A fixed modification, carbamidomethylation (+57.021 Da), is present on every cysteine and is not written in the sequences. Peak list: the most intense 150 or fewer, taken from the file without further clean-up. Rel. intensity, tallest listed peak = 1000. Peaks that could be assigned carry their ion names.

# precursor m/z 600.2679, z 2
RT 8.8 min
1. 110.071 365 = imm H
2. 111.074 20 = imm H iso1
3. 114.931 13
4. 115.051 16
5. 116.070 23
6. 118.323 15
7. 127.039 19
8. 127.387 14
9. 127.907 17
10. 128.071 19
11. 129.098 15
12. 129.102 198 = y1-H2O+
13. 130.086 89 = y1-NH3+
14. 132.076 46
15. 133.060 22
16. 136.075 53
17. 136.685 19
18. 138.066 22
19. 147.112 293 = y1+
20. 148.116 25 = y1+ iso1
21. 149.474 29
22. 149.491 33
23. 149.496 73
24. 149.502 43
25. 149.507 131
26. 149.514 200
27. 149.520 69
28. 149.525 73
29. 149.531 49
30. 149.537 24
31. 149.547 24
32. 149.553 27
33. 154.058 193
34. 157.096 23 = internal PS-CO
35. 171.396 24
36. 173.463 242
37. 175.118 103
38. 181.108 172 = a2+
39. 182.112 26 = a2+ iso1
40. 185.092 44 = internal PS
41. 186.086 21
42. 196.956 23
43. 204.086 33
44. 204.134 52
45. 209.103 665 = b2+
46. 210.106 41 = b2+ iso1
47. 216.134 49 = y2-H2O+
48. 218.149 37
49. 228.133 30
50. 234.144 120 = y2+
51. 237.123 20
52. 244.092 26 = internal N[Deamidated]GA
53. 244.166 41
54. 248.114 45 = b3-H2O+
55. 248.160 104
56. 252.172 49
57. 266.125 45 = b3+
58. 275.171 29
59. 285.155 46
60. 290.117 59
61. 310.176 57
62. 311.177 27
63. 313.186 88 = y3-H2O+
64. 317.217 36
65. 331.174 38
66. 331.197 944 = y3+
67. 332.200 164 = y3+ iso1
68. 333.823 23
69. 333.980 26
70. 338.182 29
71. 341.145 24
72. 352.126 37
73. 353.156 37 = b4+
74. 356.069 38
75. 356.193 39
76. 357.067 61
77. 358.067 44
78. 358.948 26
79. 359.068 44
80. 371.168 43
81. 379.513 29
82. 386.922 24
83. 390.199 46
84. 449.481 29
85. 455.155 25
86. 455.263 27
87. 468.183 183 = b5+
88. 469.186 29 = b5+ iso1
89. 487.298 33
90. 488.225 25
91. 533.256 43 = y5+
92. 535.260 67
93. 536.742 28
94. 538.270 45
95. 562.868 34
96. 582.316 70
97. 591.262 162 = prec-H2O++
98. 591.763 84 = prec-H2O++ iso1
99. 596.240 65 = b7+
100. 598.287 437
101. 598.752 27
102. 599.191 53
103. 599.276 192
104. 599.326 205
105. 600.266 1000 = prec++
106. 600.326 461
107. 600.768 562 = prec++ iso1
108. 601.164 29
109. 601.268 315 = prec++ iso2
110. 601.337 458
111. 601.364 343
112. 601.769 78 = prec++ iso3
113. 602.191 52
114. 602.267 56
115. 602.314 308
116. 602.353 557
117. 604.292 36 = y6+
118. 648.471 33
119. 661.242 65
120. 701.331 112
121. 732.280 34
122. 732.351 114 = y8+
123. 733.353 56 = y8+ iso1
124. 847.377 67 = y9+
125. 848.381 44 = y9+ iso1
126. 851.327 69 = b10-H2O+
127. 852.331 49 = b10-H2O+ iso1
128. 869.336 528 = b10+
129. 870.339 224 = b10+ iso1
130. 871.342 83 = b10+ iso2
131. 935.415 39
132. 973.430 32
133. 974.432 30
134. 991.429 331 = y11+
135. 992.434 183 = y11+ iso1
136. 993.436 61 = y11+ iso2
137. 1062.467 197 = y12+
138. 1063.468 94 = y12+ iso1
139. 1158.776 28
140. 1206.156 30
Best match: HAGSN[Deamidated]GAASDPSK (99%)
Modified residues: deamidation on N5
Formula: C47H74N16O21
Precursor error: -0.2 ppm
Explained intensity: 54%
Bond coverage: 10 of 12
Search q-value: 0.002
Precursor neutral mass: 1198.521 Da

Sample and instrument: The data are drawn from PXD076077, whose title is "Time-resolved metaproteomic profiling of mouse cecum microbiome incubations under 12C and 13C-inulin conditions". Cleaved with trypsin. Instrument = Orbitrap Fusion; fragmentation = HCD.